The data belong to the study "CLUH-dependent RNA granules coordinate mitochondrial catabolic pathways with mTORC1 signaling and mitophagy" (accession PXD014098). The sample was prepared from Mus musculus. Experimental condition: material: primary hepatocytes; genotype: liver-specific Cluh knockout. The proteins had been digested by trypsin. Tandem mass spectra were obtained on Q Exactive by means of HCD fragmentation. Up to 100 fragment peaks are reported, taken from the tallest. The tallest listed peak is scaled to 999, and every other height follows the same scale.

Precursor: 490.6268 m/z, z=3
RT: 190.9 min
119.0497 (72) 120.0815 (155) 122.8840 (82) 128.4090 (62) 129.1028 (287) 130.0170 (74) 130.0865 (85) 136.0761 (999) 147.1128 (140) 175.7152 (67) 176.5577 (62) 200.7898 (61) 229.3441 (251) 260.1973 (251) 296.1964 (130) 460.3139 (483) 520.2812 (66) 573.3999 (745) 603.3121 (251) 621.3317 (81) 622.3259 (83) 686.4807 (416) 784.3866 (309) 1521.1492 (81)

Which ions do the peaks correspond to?
147.1128 = y1, 260.1973 = y2, 460.3139 = y4, 573.3999 = y5, 686.4807 = y6, 520.2812 = b4, 621.3317 = b5, 784.3866 = b6, 129.1028 = y1-H2O, 130.0865 = y1-NH3, 603.3121 = b5-H2O, 136.0761 = Imm-Y

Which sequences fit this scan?
KLDYTYLISILK - 99%

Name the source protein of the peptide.
Pentatricopeptide repeat-containing protein 1, mitochondrial (Ptcd1, Q8C2E4), residues 598 to 609.